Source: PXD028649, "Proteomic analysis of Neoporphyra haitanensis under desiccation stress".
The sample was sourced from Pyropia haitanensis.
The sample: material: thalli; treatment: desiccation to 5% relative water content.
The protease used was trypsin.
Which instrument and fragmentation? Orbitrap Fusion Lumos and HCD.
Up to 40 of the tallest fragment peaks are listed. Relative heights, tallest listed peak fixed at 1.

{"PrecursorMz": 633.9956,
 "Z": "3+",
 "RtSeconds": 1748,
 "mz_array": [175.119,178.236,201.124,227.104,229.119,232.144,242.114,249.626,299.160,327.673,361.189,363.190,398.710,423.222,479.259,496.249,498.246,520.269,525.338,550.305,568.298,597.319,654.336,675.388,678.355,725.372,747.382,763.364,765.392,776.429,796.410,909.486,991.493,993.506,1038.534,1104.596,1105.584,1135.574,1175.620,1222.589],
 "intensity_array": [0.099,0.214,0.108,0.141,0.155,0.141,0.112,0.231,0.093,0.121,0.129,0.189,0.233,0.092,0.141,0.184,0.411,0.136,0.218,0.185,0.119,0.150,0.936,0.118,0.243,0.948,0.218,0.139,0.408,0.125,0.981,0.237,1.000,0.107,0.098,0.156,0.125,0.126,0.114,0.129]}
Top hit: VELHAQSPEIAAGVHEGR [secure]
Modifications: none; Elemental formula: C81H130N26O27; Calculated monoisotopic mass: 1898.9599 Da; Precursor mass error: +2.7 ppm; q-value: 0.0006; Residues the ladder does not order: V1-E2
What each peak is: y1+ 175.119; a2+ 201.124; internal PE 227.104; b2+ 229.119; y2+ 232.144; y4++ 249.626; y5++ 299.160; y6++ 327.673; y3+ 361.189; y7++ 363.190; y8++ 398.710; b4+ 479.259; b9++ 496.249; y4+ 498.246; y15+++ 520.269; b5+ 550.305; y11++ 568.298; y5+ 597.319; y6+ 654.336; b6+ 678.355; y7+ 725.372; b7-H2O+ 747.382; b7+ 765.392; y8+ 796.410; y9+ 909.486; b9+ 991.493; y10+ 1038.534; y11+ 1135.574; b11+ 1175.620